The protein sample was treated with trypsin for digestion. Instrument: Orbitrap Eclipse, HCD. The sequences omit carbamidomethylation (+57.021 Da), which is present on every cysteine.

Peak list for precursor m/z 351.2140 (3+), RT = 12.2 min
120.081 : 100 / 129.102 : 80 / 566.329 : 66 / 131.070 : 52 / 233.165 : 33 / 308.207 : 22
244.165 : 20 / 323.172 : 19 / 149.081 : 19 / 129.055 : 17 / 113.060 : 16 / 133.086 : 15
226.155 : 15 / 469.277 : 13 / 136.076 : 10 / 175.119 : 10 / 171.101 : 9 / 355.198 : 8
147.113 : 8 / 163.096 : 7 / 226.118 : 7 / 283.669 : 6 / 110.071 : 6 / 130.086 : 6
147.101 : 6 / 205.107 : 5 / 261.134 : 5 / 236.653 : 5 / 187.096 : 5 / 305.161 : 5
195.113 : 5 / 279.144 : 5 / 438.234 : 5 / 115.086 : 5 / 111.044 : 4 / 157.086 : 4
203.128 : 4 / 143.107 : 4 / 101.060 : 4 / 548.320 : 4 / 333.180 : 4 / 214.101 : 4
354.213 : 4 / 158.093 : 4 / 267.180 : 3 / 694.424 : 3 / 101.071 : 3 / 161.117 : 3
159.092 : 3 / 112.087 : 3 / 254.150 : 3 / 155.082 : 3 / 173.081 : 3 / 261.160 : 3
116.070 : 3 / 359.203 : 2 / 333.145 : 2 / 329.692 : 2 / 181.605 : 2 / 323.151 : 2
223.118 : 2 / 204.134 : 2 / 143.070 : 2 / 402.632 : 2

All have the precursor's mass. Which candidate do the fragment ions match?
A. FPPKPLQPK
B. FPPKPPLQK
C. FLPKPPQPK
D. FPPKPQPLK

C, namely FLPKPPQPK.

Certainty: near certain
Identified fragments: imm Q at 101.071, imm F at 120.081, y1-H2O at 129.102, y1-NH3 at 130.086, y1 at 147.113, y2-H2O at 226.155, a2 at 233.165, y2 at 244.165, b2 at 261.160, y5^2+ at 283.669, int(PPQ) at 323.172, y3-H2O at 354.213, y3-NH3 at 355.198, y4 at 469.277, int(PKPPQ) at 548.320, y5 at 566.329, y6 at 694.424